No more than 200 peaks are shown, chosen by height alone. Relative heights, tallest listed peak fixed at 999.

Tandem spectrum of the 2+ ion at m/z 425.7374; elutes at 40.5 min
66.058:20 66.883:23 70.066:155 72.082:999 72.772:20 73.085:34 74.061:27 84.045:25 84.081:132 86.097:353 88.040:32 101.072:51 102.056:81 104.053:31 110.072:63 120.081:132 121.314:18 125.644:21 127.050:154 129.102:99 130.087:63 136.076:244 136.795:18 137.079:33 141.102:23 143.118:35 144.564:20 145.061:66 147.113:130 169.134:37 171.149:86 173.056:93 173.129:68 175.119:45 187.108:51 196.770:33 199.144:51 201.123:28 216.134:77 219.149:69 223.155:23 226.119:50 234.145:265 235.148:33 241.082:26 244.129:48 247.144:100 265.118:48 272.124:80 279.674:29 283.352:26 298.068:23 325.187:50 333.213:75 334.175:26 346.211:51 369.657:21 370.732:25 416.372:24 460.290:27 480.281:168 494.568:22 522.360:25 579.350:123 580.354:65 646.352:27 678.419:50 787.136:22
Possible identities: {"GDVVFVSK": 0.99}
Mods: none
Molecular formula: C39H63N9O12
Monoisotopic mass: 849.4596 Da
Precursor mass error: +0.7 ppm
Share of listed intensity explained: 60%
Annotation: 147.113 -> y1 +K, 234.145 -> y2 +S, 333.213 -> y3 +V, 480.281 -> y4 +F, 579.350 -> y5 +V, 678.419 -> y6 +V, 173.056 -> b2 +GD, 272.124 -> b3 +V, 129.102 -> y1-H2O, 130.087 -> y1-NH3, 216.134 -> y2-H2O, 145.061 -> a2, 244.129 -> a3, 171.149 -> int(VV-CO), 187.108 -> int(VS), 199.144 -> int(VV), 219.149 -> int(VF-CO), 247.144 -> int(VF), 334.175 -> int(FVS), 346.211 -> int(VVF), 72.082 -> V immonium, 84.081 -> K-NH3 immonium, 88.040 -> D immonium, 120.081 -> F immonium, 73.085 -> V immonium iso1, 235.148 -> y2 iso1, 580.354 -> y5 iso1

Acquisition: The sample comes from Dicentrarchus labrax. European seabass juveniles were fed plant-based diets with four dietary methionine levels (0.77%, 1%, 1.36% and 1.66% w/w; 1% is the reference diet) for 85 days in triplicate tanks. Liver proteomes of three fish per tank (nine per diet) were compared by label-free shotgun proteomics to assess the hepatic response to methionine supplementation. Sample conditions: material: liver; time: 85 days of feeding. Protease: trypsin. Run on Q Exactive.